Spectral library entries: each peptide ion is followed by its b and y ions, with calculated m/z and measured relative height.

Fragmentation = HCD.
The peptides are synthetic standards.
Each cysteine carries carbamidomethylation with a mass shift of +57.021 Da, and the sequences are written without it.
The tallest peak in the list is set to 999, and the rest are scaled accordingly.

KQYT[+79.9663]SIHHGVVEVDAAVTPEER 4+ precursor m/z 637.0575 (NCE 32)
175.119 100 y1
265.632 270 y4^2
304.162 170 y2
316.156 130 y5^2
433.204 70 y3
487.229 80 b12^3
520.252 40 b13^3
530.257 959 y4
558.594 150 b14^3
566.750 40 b9^2
582.273 40 b15^3
616.285 190 b10^2
631.305 999 y5
665.819 110 b11^2
730.373 759 y6
779.874 190 b13^2
801.410 220 y7
837.388 559 b14^2
872.447 70 y8
872.906 300 b15^2
908.425 210 b16^2
987.474 40 y9

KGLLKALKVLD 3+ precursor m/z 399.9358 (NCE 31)
134.045 600 y1
186.124 25 b2
247.129 325 y2
294.192 25 y5^2
299.208 225 b3
306.216 100 b6^2
346.197 50 y3
362.758 50 b7^2
393.758 100 y7^2
412.292 999 b4
426.805 150 b8^2
450.300 50 y8^2
474.292 400 y4
476.339 175 b9^2
532.881 50 b10^2
535.353 350 y10^2
540.387 225 b5
587.376 325 y5
611.424 25 b6
658.413 375 y6
724.508 125 b7
786.508 75 y7

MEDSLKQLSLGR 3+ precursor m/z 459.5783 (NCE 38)
175.119 999 y1
232.140 146 y2
261.090 146 b2
345.224 146 y3
376.117 49 b3
401.251 122 y7^2
432.257 682 y4
545.341 707 y5
558.822 49 y10^2
623.344 49 y11^2
673.399 950 y6
801.494 439 y7
832.387 24 b7
914.578 49 y8
1001.610 24 y9

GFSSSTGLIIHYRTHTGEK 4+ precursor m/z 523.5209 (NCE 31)
147.113 110 y1
205.097 310 b2
292.129 60 b3
333.177 60 y3
376.856 50 y9^3
414.551 30 y10^3
434.225 80 y4
452.246 20 y11^3
489.940 30 y12^3
496.251 100 y8^2
508.948 80 y13^3
542.630 170 y14^3
564.781 400 y9^2
571.641 110 y15^3
600.651 30 y16^3
605.976 20 b17^3
621.323 480 y10^2
629.662 60 y17^3
672.331 20 y6
677.865 559 y11^2
734.407 250 y12^2
762.918 999 y13^2
813.442 470 y14^2
828.432 50 y7
856.958 639 y15^2
900.474 90 y16^2
991.496 90 y8
1128.554 60 y9
1241.639 30 y10

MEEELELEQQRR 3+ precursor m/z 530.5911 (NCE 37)
175.119 270 y1
261.090 180 b2
294.172 140 y4^2
415.236 380 y6^2
479.757 140 y7^2
536.299 460 y8^2
600.820 400 y9^2
665.341 999 y10^2
729.863 669 y11^2
829.464 30 y6
958.506 30 y7

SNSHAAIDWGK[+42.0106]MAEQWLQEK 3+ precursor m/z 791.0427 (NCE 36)
147.113 529 y1
276.155 320 y2
404.214 440 y3
426.173 679 b4
497.210 749 b5
517.298 699 y4
568.247 999 b6
605.286 80 b11^2
681.331 799 b7
703.377 430 y5
796.358 769 b8
831.436 220 y6
960.479 290 y7
982.438 340 b9
1031.516 569 y8
1039.459 340 b10
1162.556 420 y9
1209.565 250 b11

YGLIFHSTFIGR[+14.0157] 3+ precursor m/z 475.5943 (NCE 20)
221.092 160 b2
246.156 30 y2
334.176 90 b3
359.240 50 y3
366.197 20 b6^2
409.713 10 b7^2
416.227 80 y7^2
447.260 30 b4
489.761 260 y8^2
506.309 40 y4
546.303 370 y9^2
594.329 10 b5
602.846 519 y10^2
607.356 40 y5
631.356 999 y11^2
694.388 80 y6
831.447 20 y7
978.516 10 y8

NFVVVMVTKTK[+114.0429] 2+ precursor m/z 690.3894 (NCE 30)
261.156 100 y1
262.119 589 b2
361.187 999 b3
362.203 210 y2
460.255 380 b4
490.298 200 y3
559.324 150 b5
591.346 340 y4
690.414 500 y5
821.455 559 y6
920.523 639 y7
1019.592 579 y8
1118.660 210 y9

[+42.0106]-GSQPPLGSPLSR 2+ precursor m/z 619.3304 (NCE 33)
175.119 50 y1
187.071 60 b2
315.130 50 b3
365.216 20 y7^2
412.183 20 b4
413.743 220 y8^2
462.269 999 y9^2
472.288 90 y4
559.320 40 y5
616.341 180 y6
729.425 90 y7
826.478 330 y8
923.531 500 y9